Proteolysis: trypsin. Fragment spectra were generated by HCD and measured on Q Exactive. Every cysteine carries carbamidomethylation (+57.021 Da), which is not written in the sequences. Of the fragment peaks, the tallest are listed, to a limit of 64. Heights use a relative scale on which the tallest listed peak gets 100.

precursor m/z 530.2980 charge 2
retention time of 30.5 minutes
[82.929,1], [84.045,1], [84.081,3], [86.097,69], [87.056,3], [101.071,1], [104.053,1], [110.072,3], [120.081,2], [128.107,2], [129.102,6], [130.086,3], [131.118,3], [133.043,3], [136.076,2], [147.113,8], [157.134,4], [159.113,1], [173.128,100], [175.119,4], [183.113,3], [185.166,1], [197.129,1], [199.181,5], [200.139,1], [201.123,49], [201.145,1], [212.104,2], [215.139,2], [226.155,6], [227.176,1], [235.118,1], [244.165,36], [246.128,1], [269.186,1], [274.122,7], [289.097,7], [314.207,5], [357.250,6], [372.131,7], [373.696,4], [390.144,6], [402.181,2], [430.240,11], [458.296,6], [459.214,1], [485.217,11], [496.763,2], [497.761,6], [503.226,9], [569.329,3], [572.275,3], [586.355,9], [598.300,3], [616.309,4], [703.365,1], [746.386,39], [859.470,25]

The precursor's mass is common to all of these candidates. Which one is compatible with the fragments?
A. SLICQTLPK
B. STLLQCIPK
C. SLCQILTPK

SLICQTLPK, option A. In terms of matched b and y ions, the counts are 11 for A, 3 for B and 6 for C.

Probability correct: 99%
Fragment annotation:
- 173.128: a2
- 86.097: immonium L/I
- 201.123: b2
- 746.386: y6
- 244.165: y2
- 859.470: y7
- 430.240: y7^2+
- 503.226: ICQT internal
- 586.355: y5
- 147.113: y1
- 289.097: CQ internal
- 372.131: CQT-18 internal
- 274.122: IC internal
- 129.102: y1-18
- 357.250: y3
- 390.144: CQT internal
- 226.155: y2-18
- 458.296: y4
- 199.181: LI-28 internal
- 314.207: b3
- 373.696: y6^2+
- 84.081: immonium K-17
- 133.043: immonium C(cam)
- 569.329: y5-17
- 183.113: b2-18
- 130.086: y1-17
- 215.139: TL internal
- 402.181: ICQ internal
- 246.128: IC-28 internal
- 84.045: immonium Q-17
- 101.071: immonium Q
- 227.176: LI internal
- 197.129: TL-18 internal